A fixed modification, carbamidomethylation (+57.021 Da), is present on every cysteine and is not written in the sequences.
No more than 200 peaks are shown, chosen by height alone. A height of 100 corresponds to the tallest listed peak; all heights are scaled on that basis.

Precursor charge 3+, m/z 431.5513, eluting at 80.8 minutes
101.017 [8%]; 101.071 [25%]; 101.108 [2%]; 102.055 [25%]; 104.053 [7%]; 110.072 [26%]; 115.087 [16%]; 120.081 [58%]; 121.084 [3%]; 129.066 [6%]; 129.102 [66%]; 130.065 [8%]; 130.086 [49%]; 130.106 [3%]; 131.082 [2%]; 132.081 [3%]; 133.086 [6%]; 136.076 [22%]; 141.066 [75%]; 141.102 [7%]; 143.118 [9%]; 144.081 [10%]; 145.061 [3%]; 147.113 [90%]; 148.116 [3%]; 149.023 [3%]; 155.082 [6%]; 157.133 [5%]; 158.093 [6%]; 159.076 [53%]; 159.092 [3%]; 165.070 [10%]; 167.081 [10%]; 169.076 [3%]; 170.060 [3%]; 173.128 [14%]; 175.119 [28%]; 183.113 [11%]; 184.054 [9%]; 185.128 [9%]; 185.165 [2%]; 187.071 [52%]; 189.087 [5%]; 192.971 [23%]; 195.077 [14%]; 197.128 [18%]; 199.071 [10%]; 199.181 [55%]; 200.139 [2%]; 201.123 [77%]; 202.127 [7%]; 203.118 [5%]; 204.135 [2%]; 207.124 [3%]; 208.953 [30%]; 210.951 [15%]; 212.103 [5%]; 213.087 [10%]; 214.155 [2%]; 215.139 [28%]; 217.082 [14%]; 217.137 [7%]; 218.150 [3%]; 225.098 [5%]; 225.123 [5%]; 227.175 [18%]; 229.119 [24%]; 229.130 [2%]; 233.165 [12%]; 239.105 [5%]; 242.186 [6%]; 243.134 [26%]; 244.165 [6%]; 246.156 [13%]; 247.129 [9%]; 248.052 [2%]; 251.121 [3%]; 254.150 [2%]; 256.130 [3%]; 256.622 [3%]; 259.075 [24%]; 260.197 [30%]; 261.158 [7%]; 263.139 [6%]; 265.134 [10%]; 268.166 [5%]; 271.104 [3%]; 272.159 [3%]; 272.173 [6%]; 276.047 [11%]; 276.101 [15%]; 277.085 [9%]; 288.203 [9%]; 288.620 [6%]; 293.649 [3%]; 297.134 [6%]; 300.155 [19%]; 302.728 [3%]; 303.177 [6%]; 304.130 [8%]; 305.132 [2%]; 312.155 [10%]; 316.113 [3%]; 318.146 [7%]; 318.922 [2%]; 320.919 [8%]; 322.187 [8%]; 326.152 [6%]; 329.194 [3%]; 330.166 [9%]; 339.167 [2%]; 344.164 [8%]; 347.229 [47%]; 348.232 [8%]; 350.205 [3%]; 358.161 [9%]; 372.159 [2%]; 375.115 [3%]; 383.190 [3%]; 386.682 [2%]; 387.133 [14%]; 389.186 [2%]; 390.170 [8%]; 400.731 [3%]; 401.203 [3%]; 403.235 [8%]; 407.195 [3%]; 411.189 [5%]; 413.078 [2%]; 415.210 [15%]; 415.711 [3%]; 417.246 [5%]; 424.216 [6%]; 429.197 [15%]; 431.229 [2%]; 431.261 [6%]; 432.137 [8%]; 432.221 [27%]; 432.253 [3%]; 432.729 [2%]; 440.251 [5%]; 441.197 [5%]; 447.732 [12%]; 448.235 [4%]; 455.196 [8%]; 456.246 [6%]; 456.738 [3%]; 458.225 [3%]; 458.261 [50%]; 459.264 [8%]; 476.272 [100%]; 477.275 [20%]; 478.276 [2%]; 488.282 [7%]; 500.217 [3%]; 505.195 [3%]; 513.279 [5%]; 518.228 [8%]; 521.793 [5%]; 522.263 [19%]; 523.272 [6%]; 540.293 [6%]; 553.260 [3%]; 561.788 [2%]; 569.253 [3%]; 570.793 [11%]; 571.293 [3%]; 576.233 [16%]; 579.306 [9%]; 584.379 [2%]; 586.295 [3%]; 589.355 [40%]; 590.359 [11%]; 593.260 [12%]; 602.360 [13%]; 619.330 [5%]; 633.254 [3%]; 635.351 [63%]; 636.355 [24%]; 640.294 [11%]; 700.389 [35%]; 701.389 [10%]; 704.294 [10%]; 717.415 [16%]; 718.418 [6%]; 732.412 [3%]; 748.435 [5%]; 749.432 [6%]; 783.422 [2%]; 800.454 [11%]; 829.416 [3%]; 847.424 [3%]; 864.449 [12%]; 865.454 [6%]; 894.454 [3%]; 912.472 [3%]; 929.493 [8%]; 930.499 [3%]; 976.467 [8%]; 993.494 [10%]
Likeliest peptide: ADLEM(+15.99)QIESLK
ID confidence: 99%
Elemental formula: C54H93N13O21S; Calculated monoisotopic mass: 1291.6330 Da; Precursor error: -0.7 ppm; Explained intensity: 40%; Protein match: Keratin, type I cytoskeletal 14 (KRT14, P02533); Position in protein: 233-243
What each peak is: 147.113 -> y1+, 260.197 -> y2+, 347.229 -> y3+, 476.272 -> y4+, 589.355 -> y5+, 717.415 -> y6+, 864.449 -> y7+, 993.494 -> y8+, 187.071 -> b2+, 300.155 -> b3+, 429.197 -> b4+, 576.233 -> b5+, 704.294 -> b6+, 129.102 -> y1-H2O+, 130.086 -> y1-NH3+, 242.186 -> y2-H2O+, 458.261 -> y4-H2O+, 700.389 -> y6-NH3+, 350.205 -> y6-H2O++, 800.454 -> y7-CH4SO+, 847.424 -> y7-NH3+, 424.216 -> y7-NH3++, 929.493 -> y8-CH4SO+, 976.467 -> y8-NH3+, 411.189 -> b4-H2O+, 640.294 -> b6-CH4SO+, 159.076 -> a2+, 272.159 -> a3+, 401.203 -> a4+, 312.155 -> internal-IES-H2O, 330.166 -> internal-IES, 358.161 -> internal-DLE, 372.159 -> internal-LEM(+15.99)-H2O, 389.186 -> internal-M(+15.99)QI, 390.170 -> internal-LEM(+15.99), 458.225 -> internal-QIES, 505.195 -> internal-DLEM(+15.99), 518.228 -> internal-LEM(+15.99)Q, 101.071 -> imm. Q, 101.108 -> imm. K, 102.055 -> imm. E, 104.053 -> imm. M, 130.106 -> y1-H2O+ M+1, 148.116 -> y1+ M+1, 348.232 -> y3+ M+1, 459.264 -> y4-H2O+ M+1, 477.275 -> y4+ M+1, 478.276 -> y4+ M+2, 590.359 -> y5+ M+1, 701.389 -> y6-NH3+ M+1, 718.418 -> y6+ M+1, 865.454 -> y7+ M+1, 930.499 -> y8-CH4SO+ M+1

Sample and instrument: The sample material stems from Homo sapiens. Sample conditions: material: saliva; clinical group: healthy; fraction: 2. The proteins underwent trypsin digestion. Fragmentation was carried out by HCD.